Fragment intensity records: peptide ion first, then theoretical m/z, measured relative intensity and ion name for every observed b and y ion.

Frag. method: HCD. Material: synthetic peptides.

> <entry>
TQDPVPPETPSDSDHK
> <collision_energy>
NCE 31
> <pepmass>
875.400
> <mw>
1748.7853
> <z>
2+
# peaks
1209.538, 100.0 "y11" / 605.273, 74.0 "y11(2+)" / 345.140, 37.0 "b3"
541.262, 24.0 "b5" / 230.114, 18.0 "b2" / 442.193, 15.0 "b4"
1112.485, 13.0 "y10" / 785.342, 11.0 "y7" / 1405.659, 10.0 "y13"
886.390, 6.0 "y8" / 486.231, 3.0 "y4" / 703.333, 3.0 "y13(2+)"
965.457, 2.0 "b9" / 1015.433, 2.0 "y9"

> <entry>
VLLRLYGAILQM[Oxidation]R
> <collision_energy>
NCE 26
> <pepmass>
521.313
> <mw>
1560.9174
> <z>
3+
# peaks
675.390, 100.0 "y11(2+)" / 563.297, 76.0 "y4" / 886.551, 75.0 "b8"
450.213, 49.0 "y3" / 676.381, 34.0 "y5" / 731.932, 33.0 "y12(2+)"
999.635, 32.0 "b9" / 282.152, 19.0 "y4(2+)" / 213.160, 13.0 "b2"
338.694, 13.0 "y5(2+)" / 815.514, 12.0 "b7" / 443.779, 11.0 "b8(2+)"
322.154, 8.0 "y2" / 804.440, 8.0 "y7" / 500.321, 7.0 "b9(2+)"
618.848, 6.0 "y10(2+)" / 758.492, 5.0 "b6" / 408.261, 3.0 "b7(2+)"
595.429, 3.0 "b5" / 747.418, 3.0 "y6" / 175.119, 2.0 "y1"
225.610, 2.0 "y3(2+)" / 1112.719, 2.0 "b10" / 374.213, 1.0 "y6(2+)"
402.723, 1.0 "y7(2+)" / 482.345, 1.0 "b4" / 556.863, 1.0 "b10(2+)"

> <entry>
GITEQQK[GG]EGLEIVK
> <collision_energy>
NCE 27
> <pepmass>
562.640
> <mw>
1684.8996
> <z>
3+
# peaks
758.404, 100.0 "y12(2+)" / 658.413, 31.0 "y6" / 787.456, 31.0 "y7"
171.113, 20.0 "b2" / 515.301, 13.0 "y8(2+)" / 643.359, 12.0 "y10(2+)"
246.181, 10.0 "y2" / 707.880, 10.0 "y11(2+)" / 1029.594, 10.0 "y8"
147.113, 9.0 "y1" / 488.308, 7.0 "y4" / 1157.652, 6.0 "y9"
272.160, 5.0 "b3" / 359.265, 5.0 "y3" / 601.392, 5.0 "y5"
657.320, 4.0 "b6" / 450.233, 3.0 "b7(2+)" / 529.262, 2.0 "b5"
1028.501, 2.0 "b8" / 1285.711, 2.0 "y10"

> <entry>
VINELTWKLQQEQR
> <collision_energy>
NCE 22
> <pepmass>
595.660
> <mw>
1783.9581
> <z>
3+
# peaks
786.910, 100.0 "y12(2+)" / 608.825, 24.0 "y9(2+)" / 213.160, 18.0 "b2"
665.367, 18.0 "y10(2+)" / 729.889, 11.0 "y11(2+)" / 558.301, 8.0 "y8(2+)"
843.452, 8.0 "y13(2+)" / 456.245, 5.0 "b4" / 327.203, 4.0 "b3"
465.262, 3.0 "y7(2+)" / 560.279, 3.0 "y4" / 569.329, 3.0 "b5"
688.337, 2.0 "y5" / 801.421, 2.0 "y6" / 670.377, 1.0 "b6"

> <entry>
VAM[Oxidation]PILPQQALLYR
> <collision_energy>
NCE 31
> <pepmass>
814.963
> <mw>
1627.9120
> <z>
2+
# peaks
988.557, 100.0 "y8" / 1311.778, 75.0 "y11" / 1101.641, 30.0 "y9"
318.148, 27.0 "b3" / 171.113, 14.0 "b2" / 656.393, 12.0 "y11(2+)"
494.782, 9.0 "y8(2+)" / 528.285, 9.0 "b5" / 551.324, 7.0 "y9(2+)"
641.369, 7.0 "b6" / 1214.726, 6.0 "y10" / 729.911, 5.0 "y12(2+)"
175.119, 4.0 "y1" / 451.266, 3.0 "y3" / 635.388, 3.0 "y5"
763.446, 3.0 "y6" / 891.505, 3.0 "y7" / 338.182, 2.0 "y2"
415.201, 2.0 "b4" / 564.350, 2.0 "y4"

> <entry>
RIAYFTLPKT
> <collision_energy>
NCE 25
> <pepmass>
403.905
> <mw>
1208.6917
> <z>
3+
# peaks
504.293, 100.0 "b4" / 345.213, 87.0 "y3" / 651.361, 34.0 "b5"
559.345, 32.0 "y5" / 341.230, 28.0 "b3" / 752.409, 24.0 "b6"
458.297, 21.0 "y4" / 248.160, 8.0 "y2" / 353.710, 7.0 "y6(2+)"
120.066, 6.0 "y1" / 545.824, 5.0 "b9(2+)" / 706.413, 5.0 "y6"
376.708, 4.0 "b6(2+)" / 229.652, 3.0 "y4(2+)" / 173.110, 2.0 "y3(2+)"
270.192, 2.0 "b2" / 280.176, 1.0 "y5(2+)" / 865.493, 1.0 "b7"

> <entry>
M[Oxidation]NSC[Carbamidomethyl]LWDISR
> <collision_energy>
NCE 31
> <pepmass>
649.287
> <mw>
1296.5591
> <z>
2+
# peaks
676.341, 100.0 "y5" / 1036.488, 69.0 "y8" / 490.262, 67.0 "y4"
949.456, 58.0 "y7" / 789.425, 49.0 "y6" / 375.235, 47.0 "y3"
262.086, 44.0 "b2" / 262.151, 36.0 "y2" / 349.118, 26.0 "b3"
175.119, 21.0 "y1" / 1150.531, 16.0 "y9" / 509.148, 3.0 "b4"
475.232, 2.0 "y7(2+)"